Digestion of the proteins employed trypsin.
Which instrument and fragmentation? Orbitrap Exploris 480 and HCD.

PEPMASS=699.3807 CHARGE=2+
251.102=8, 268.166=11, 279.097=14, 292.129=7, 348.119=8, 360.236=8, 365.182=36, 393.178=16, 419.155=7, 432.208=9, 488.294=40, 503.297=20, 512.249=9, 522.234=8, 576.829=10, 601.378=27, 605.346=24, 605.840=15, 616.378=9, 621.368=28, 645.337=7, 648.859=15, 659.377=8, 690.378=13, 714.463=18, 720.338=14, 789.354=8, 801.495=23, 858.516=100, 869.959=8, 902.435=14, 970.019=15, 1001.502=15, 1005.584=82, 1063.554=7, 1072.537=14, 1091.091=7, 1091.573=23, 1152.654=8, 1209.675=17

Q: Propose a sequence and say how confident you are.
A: TSGFFGSLLGAGKR [0.99]

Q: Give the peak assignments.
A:
360.236 y3
488.294 y5
601.378 y6
714.463 y7
801.495 y8
858.516 y9
1005.584 y10
503.297 y10(2+)
1152.654 y11
576.829 y11(2+)
1209.675 y12
605.346 y12(2+)
648.859 y13(2+)
393.178 b4
522.234 b5-H2O
365.182 a4
690.378 parent-H2O(2+)
292.129 internal SGF

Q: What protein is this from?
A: TIGR00266 family protein (BHS09_02010, A0AAE6KQA6), residues 56 to 69; it is shared, with other genes numbering 1.

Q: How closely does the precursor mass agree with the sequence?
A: The calculated m/z comes out at 699.3804, for an error of +0.4 ppm.